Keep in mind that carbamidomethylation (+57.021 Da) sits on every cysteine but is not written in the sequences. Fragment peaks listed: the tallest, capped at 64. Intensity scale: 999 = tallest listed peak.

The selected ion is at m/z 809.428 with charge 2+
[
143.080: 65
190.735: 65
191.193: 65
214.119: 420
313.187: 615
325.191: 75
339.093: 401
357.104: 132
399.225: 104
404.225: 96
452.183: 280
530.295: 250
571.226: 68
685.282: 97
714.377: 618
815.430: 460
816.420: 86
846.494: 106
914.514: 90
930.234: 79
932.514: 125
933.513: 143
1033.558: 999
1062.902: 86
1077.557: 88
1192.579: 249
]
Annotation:
b1 143.080
b2 214.119
b3 313.187
internal-AVLD 399.225
y5 530.295
y7 714.377
y8 815.430
y10 1077.557
y11 1192.579
Call: [+43.0058]-VAVLDYVTPSPQGTK, very likely
Elemental formula: C72H116N18O24 | Calculated monoisotopic mass: 1616.8410 Da | Bond coverage: 8 of 14 | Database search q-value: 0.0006 | Precursor neutral mass: 1616.841 Da

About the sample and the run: Species in the dataset: Spodoptera frugiperda and Trichoplusia ni. The peptides result from digestion with trypsin. These are deconvoluted peaks, so an ion of higher charge, the precursor included, can appear at its 1+ m/z.